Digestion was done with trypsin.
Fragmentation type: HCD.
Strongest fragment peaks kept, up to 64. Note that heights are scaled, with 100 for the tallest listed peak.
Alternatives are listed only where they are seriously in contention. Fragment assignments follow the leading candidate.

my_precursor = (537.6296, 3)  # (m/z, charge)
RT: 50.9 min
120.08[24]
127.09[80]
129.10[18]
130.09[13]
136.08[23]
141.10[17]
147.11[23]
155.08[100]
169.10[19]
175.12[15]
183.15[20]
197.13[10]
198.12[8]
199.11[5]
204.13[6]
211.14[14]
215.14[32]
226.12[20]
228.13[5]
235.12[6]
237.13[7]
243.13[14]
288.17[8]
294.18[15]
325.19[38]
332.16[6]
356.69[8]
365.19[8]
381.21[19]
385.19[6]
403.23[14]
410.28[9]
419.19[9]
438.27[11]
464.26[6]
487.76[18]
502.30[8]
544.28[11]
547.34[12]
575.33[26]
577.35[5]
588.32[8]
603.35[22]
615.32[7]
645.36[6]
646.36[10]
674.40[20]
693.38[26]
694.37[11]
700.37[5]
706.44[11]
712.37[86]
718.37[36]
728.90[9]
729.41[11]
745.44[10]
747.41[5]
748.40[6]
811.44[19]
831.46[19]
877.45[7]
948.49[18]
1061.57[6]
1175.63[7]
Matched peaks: [(147.11, "y1+"), (294.18, "y2+"), (381.21, "y3+"), (544.28, "y4+"), (615.32, "y5+"), (712.37, "y6+"), (356.69, "y6++"), (811.44, "y7+"), (948.49, "y8+"), (1175.63, "y10+"), (588.32, "y10++"), (693.38, "y12++"), (728.90, "y13++"), (155.08, "b2+"), (226.12, "b3+"), (129.10, "y1-H2O+"), (130.09, "y1-NH3+"), (646.36, "b7-NH3+"), (127.09, "a2+"), (198.12, "a3+"), (141.10, "int PA-CO"), (169.10, "int PA"), (183.15, "int PL-CO"), (197.13, "int VP"), (211.14, "int PL"), (228.13, "int LN"), (237.13, "int HV"), (325.19, "int PLN"), (332.16, "int PAY"), (365.19, "int NLH"), (419.19, "int PAYS"), (438.27, "int PLNL"), (464.26, "int NLHV"), (575.33, "int PLNLH"), (674.40, "int PLNLHV"), (120.08, "imm. F"), (136.08, "imm. Y"), (729.41, "y13++ 13C")]
Putative peptide: GPAPLNLHVPAYSFK
Estimated confidence: 0.99
Modifications: none
Share of listed intensity explained: 72%
Bond coverage: 11 of 14
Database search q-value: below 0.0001
Stretches of unproven order: G1-P2, P4-L5, N6-L7
Apparently also in the isolation window: ELIDTVLDR/2 at m/z 537.29, with y1+ 175.12, b2+ 243.13, y3+ 403.23, y4+ 502.30, y5+ 603.35, y6+ 718.37, y7+ 831.46